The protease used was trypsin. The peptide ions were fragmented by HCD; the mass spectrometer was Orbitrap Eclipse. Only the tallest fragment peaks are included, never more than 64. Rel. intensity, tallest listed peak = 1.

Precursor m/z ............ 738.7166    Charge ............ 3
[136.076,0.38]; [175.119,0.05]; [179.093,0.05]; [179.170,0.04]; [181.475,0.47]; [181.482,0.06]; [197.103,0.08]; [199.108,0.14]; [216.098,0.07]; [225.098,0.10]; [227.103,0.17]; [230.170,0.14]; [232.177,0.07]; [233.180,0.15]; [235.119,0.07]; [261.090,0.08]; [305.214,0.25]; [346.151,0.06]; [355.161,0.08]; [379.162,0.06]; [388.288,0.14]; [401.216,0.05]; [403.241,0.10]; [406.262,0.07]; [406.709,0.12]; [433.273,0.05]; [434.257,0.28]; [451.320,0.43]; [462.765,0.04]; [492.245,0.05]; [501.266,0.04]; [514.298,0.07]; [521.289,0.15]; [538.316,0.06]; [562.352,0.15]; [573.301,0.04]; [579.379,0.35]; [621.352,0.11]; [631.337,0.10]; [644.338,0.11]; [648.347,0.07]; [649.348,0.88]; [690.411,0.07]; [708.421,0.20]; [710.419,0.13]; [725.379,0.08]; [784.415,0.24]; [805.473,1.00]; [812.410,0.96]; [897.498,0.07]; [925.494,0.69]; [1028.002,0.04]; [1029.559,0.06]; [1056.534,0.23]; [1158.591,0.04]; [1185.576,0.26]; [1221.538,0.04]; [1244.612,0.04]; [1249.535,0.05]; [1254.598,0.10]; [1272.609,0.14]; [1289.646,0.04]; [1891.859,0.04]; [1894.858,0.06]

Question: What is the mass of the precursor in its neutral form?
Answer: Neutral mass = 3 × (m/z − 1.00728) = 2213.128 Da.

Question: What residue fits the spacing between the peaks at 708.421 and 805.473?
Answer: The gap is 97.052, which matches proline (P), residue mass 97.053.

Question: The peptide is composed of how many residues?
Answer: The peptide has 13 residues.

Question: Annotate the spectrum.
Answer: [(805.473, "y4"), (812.410, "b4"), (649.348, "b3"), (925.494, "b5"), (451.320, "y1"), (136.076, "imm. Y"), (579.379, "y2"), (434.257, "b1"), (1185.576, "b7"), (305.214, "whole tag"), (784.415, "a4"), (1056.534, "b6"), (708.421, "y3"), (227.103, "internal PE"), (521.289, "b2"), (562.352, "y2-NH3"), (199.108, "internal PE-CO"), (1272.609, "b8"), (621.352, "a3"), (403.241, "y4^2+"), (631.337, "b3-H2O"), (1254.598, "b8-H2O"), (225.098, "internal SH"), (197.103, "internal SH-CO"), (261.090, "internal ME"), (355.161, "internal PEQ"), (216.098, "internal SQ"), (406.262, "a1"), (690.411, "y3-H2O"), (235.119, "internal HP"), (897.498, "a5"), (1029.559, "y6"), (379.162, "internal SQY"), (492.245, "internal SQYL"), (1244.612, "a8"), (1289.646, "y8"), (462.765, "y5-H2O^2+")]

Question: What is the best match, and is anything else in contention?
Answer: (tmtpro)-ESQYLMESHPEQK(tmtpro)
Match confidence: 99%

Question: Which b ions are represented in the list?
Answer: b1, b2, b3, b4, b5, b6, b7 and b8.

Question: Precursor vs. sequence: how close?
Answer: Theory gives m/z 738.7167; the error is then -0.2 ppm.